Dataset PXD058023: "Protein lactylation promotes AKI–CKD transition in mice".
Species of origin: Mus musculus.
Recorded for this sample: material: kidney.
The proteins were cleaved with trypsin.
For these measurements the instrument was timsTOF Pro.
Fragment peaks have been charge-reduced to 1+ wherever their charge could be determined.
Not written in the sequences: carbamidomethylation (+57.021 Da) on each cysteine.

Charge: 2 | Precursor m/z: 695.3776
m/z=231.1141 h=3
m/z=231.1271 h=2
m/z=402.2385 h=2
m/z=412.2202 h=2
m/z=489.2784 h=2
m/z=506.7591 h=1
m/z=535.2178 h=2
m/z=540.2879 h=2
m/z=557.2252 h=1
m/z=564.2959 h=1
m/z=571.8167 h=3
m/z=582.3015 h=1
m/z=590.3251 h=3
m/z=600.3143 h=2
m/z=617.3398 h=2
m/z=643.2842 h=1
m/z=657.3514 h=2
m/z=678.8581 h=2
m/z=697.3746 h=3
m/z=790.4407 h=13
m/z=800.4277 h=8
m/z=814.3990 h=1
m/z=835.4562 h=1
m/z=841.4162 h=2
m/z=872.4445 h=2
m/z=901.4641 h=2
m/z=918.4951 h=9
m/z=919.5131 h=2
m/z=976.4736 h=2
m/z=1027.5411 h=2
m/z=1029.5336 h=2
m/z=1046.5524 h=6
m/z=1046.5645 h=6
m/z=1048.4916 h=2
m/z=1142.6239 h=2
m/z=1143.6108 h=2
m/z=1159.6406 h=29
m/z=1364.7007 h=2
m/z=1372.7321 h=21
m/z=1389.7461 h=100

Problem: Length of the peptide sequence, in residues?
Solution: 11 residues long.

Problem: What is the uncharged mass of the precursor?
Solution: 1388.741 Da; that is (m/z − 1.00728) times 2.

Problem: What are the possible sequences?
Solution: MVLQQK(+72.02)TSNLR
Chance of being right: 90%

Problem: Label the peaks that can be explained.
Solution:
parent	1389.75
y9	1159.64
y6	790.44
y7	918.50
b6	800.43
y8	1046.56
y5	590.33
y9-NH3^2+	571.82
b2	231.11
b5	600.31
y8-NH3	1029.53
y3	402.24
y4	489.28
b7	901.46
y9-NH3	1142.62
b5-H2O	582.30

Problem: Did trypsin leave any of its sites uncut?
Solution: No missed sites.

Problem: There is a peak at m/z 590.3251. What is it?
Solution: m/z 590.3251 is due to y5, that is, the last 5 residues (TSNLR), charge 1+.